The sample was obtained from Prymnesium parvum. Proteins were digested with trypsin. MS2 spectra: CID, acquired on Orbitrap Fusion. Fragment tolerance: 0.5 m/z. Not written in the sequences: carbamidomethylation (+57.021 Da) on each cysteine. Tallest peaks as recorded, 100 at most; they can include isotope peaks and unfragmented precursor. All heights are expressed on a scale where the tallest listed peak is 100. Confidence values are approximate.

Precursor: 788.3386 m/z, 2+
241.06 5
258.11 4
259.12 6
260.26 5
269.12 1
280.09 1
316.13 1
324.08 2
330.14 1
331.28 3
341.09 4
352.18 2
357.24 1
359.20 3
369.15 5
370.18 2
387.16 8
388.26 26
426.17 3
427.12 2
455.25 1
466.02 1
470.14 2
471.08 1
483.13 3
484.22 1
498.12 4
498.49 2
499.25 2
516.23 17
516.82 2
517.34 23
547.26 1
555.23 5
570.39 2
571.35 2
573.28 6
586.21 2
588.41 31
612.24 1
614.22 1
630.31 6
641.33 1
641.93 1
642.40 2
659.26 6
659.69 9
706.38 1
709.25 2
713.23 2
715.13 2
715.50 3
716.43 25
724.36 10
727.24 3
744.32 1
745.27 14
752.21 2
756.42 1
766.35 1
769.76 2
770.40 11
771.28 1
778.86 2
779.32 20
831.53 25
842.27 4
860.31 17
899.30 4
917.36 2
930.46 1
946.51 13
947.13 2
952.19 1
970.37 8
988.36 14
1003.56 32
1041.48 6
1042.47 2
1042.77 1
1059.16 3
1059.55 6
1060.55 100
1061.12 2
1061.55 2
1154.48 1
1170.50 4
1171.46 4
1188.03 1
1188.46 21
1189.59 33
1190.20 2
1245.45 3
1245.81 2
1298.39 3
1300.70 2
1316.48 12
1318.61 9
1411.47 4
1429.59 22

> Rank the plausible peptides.
1) GAEEEGGDDGAAEGAIK: 99%

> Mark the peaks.
y2+ (260.26), y3+ (331.28), y4+ (388.26), y5+ (517.34), y6+ (588.41), y7+ (659.26), y8+ (716.43), y9+ (831.53), y10+ (946.51), y11+ (1003.56), y12+ (1060.55), y13+ (1189.59), y14+ (1318.61), y14++ (659.69), y15++ (724.36), b3+ (258.11), b4+ (387.16), b5+ (516.23), b6+ (573.28), b7+ (630.31), b8+ (745.27), b9+ (860.31), b10+ (917.36), b11+ (988.36), b12+ (1059.55), b13+ (1188.46), b14+ (1245.45), b15+ (1316.48), b16+ (1429.59), y6-NH3+ (571.35), b4-H2O+ (369.15), b5-H2O+ (498.12), b6-H2O+ (555.23), b8-H2O+ (727.24), b9-H2O+ (842.27), b10-H2O+ (899.30), b11-H2O+ (970.37), b12-H2O+ (1041.48), b13-H2O+ (1170.50), a4+ (359.20), parent-H2O++ (779.32)

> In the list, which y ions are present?
y2, y3, y4, y5, y6, y7, y8, y9, y10, y11, y12, y13, y14 and y15.

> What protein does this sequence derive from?
Nucleosome assembly protein (AB1Y20_007743, A0AB34IVX3), residues 10 to 26.

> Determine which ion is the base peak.
The ion at m/z 1060.55 is y12+, corresponding to the last 12 residues (GGDDGAAEGAIK), charge 1+.